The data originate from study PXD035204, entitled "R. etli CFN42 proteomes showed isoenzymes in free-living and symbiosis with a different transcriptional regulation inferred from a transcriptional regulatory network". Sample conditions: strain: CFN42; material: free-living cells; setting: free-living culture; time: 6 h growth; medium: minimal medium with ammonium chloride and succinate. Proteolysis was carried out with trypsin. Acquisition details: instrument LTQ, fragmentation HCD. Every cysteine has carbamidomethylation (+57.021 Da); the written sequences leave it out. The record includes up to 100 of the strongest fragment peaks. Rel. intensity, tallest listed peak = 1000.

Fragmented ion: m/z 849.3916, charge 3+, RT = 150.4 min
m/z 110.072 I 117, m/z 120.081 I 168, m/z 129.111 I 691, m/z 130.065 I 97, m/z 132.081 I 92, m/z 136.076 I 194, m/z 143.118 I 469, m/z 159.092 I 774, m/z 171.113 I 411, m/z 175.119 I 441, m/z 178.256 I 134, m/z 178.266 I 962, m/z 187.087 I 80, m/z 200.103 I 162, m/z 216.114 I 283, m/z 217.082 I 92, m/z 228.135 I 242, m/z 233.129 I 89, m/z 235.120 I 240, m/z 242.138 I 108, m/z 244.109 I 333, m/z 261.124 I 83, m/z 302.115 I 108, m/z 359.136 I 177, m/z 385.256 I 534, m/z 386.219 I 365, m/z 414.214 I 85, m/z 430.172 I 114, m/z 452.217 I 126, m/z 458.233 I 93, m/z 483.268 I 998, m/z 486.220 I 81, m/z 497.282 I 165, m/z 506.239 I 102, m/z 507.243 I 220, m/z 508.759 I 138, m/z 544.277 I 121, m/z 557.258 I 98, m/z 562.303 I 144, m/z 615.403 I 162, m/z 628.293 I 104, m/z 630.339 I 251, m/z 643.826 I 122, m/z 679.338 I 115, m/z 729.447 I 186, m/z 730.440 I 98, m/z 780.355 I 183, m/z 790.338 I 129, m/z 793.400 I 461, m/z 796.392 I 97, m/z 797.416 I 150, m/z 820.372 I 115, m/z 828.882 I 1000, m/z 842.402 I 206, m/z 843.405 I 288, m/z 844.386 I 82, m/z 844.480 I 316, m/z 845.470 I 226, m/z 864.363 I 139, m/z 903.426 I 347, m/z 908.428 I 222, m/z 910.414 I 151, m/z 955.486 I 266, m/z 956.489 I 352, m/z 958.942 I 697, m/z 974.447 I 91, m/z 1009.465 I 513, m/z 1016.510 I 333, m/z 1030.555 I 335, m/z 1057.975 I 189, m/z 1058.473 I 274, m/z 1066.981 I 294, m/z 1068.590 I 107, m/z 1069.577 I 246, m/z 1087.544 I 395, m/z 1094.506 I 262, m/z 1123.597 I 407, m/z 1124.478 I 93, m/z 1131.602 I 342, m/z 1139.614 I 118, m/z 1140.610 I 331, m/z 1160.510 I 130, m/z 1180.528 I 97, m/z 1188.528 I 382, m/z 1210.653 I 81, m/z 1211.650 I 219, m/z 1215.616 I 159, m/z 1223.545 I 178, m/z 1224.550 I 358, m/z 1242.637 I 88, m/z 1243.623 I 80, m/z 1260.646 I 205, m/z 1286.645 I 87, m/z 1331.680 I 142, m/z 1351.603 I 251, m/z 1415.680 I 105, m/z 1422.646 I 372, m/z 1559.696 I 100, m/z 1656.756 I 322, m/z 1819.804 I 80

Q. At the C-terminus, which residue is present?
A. R, that is, arginine.

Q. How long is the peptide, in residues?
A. Residues: 22.

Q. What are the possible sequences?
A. VAGWDTPYPHAQEWDYFPGPGR
P(correct): 99%

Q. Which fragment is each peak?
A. y(1) at 175.12, y(4) at 386.22, y(5) at 483.27, y(5)²⁺ at 242.14, y(6) at 630.34, y(7) at 793.40, y(8) at 908.43, y(9) at 1094.51, y(10) at 1223.55, y(11) at 1351.60, y(12) at 1422.65, y(13) at 1559.70, y(13)²⁺ at 780.36, y(14) at 1656.76, y(14)²⁺ at 828.88, y(15)²⁺ at 910.41, y(16)²⁺ at 958.94, y(17)²⁺ at 1009.47, y(18)²⁺ at 1066.98, y(20)²⁺ at 1188.53, b(2) at 171.11, b(3) at 228.14, b(4) at 414.21, y(14)-NH3²⁺ at 820.37, y(18)-H2O²⁺ at 1057.98, y(18)-NH3²⁺ at 1058.47, a(2) at 143.12, int(AQ) at 200.10, int(GW-CO) at 216.11, int(DT) at 217.08, int(PY-CO) at 233.13, int(PH) at 235.12, int(GW) at 244.11, int(PY) at 261.12, int(WD) at 302.12, int(GWD) at 359.14, int(AGWD) at 430.17, Imm-H at 110.07, Imm-F at 120.08, Imm-Y at 136.08, Imm-W at 159.09
Further peaks fit a co-eluting peptide: AADDLAAILYTSGTTGR, 2+, precursor 848.43. Ions: b(5) at 486.22, b(6) at 557.26, b(7) at 628.29, y(7) at 679.34, y(8) at 842.40, y(9) at 955.49, y(11) at 1139.61